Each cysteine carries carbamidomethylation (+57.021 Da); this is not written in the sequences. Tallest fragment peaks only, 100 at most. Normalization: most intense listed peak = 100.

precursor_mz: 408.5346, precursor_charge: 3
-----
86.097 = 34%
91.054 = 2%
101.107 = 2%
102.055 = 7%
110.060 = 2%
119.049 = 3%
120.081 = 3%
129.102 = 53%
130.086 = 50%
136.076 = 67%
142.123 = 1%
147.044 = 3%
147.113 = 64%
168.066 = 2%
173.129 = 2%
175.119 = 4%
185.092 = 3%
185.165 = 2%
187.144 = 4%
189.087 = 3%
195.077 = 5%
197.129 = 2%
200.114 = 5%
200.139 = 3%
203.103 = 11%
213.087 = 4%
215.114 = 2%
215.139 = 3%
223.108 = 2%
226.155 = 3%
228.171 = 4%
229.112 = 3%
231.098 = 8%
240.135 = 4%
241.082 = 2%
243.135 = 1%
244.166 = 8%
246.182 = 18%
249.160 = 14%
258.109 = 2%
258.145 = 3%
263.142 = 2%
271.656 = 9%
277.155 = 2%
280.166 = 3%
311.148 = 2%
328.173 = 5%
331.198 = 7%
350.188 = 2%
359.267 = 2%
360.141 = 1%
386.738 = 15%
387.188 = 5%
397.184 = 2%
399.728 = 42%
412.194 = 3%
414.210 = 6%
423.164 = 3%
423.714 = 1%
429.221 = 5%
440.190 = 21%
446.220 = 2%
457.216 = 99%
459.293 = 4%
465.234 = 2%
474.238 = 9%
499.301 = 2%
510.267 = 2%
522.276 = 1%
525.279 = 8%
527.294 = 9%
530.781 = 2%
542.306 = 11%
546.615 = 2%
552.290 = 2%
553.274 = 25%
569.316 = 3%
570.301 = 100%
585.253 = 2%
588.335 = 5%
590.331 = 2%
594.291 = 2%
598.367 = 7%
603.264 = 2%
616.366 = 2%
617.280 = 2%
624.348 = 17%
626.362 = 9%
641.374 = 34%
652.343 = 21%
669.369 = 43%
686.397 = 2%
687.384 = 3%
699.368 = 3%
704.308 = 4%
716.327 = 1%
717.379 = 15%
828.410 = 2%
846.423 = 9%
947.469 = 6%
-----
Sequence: FEYN(deam)THQRK
Estimated probability: 0.75
Next best: FEYNTHQ(deam)RK (0.20)
The site of the modification is ambiguous.
Measured neutral mass: 1222.582 Da
Peak annotations (top candidate): 101.107 -> Imm-K | 102.055 -> Imm-E | 120.081 -> Imm-F | 129.102 -> y1-H2O | 130.086 -> y1-NH3 | 136.076 -> Imm-Y | 147.113 -> y1 | 465.234 -> y7-H2O²⁺ | 474.238 -> y7²⁺ | 947.469 -> y7

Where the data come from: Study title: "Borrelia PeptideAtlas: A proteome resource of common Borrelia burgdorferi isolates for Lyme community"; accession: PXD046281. This one is from Borreliella burgdorferi. Sample details: run type: fraction series; strain: B31-5A4; extract: total proteome, high pH reversed-phase fractionation; fraction: fraction 6.